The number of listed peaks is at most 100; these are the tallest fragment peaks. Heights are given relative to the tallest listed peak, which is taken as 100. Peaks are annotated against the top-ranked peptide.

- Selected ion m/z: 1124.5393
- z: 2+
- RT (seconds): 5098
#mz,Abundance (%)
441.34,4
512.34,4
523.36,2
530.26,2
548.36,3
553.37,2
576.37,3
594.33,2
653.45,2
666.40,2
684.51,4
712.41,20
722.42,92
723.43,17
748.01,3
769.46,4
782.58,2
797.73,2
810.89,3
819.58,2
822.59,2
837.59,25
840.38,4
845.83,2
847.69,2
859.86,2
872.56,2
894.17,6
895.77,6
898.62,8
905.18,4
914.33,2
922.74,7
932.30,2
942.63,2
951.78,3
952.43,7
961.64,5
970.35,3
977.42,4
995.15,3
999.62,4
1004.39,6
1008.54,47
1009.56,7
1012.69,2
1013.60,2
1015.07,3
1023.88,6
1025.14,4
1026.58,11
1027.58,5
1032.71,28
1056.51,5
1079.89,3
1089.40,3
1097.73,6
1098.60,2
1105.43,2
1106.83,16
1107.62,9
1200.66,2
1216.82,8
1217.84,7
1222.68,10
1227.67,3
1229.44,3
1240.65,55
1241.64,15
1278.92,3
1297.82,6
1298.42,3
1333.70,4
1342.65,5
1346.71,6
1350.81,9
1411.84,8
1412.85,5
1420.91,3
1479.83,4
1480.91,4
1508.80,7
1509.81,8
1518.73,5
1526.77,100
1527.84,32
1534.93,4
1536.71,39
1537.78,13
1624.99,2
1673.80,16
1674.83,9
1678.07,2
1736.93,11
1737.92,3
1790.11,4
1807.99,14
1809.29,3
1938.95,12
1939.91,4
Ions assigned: y3 (441.34), y4 (512.34), a7 (684.51), b7 (712.41), y6 (722.42), y6 13C (723.43), b8 (769.46), y7-H2O (819.58), y7 or y15++ (837.59), b9 (898.62), y9 (1008.54), b10 (1026.58), b10 13C (1027.58), y19++ (1032.71), y11 (1222.68), b12 (1240.65), b12 13C (1241.64), b13 (1297.82), y12-NH3 (1333.70), y12 (1350.81), b14 (1411.84), b14 13C (1412.85), y13 (1479.83), y13 13C (1480.91), b15-H2O (1508.80), b15-NH3 (1509.81), y14-H2O (1518.73), b15 (1526.77), b15 13C (1527.84), y14 (1536.71), y14 13C (1537.78), y15 (1673.80), y15 13C (1674.83), b17 (1736.93), b17 13C (1737.92), b18 (1807.99), b19 (1938.95), b19 13C (1939.91)
First choice: ALGYGIHGEQVDGNDPLAMYK (prob. 0.99)
Mass error: +0.5 ppm
Cleavages seen: 13 of 20
Protein: 2-oxoisovalerate dehydrogenase subunit alpha (NWMN_1423, A0A0H3K8A9)
Location: 201-221
Species: Staphylococcus aureus
Order not shown by the fragments: A1-L2, G3-I6, V11-D12, P16-L17, Y20-K21

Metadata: The sample was obtained from Staphylococcus aureus subsp. aureus str. Newman. Recorded for this sample: strain: Newman; material: cells; medium: chemically defined medium without methionine; treatment: methionine addition after methionine deprivation; dose: 10 mM methionine; time: 240 min after methionine addition; method: Orbitrap Elite, label-free. Proteolysis was carried out with trypsin. The fragments were produced by CID. Low-resolution MS/MS; allow 0.5 m/z on fragment masses.